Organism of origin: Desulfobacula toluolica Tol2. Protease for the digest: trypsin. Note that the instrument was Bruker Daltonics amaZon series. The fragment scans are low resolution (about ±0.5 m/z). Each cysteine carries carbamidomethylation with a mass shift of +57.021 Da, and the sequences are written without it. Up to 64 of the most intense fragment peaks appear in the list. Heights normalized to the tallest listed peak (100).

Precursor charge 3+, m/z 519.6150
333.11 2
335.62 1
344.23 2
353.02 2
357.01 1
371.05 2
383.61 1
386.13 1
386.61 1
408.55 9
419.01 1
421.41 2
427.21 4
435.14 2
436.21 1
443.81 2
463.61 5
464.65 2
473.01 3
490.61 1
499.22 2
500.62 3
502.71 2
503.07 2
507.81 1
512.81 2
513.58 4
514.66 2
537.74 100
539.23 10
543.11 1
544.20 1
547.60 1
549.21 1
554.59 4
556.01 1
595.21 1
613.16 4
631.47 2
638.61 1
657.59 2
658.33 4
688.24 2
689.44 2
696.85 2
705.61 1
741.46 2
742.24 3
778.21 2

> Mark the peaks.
[(408.55, "y9^2+"), (658.33, "y13^2+"), (463.61, "b9^2+")]

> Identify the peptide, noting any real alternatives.
IKEQLEGAGAQVSVK, probability 99%

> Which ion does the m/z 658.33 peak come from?
At m/z 658.33 the ion is y13^2+, which denotes the last 13 residues (EQLEGAGAQVSVK), charge 2+.

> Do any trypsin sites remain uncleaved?
The chain stayed uncut after K2, which makes 1.

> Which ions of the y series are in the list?
y9 and y13.

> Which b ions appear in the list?
b9.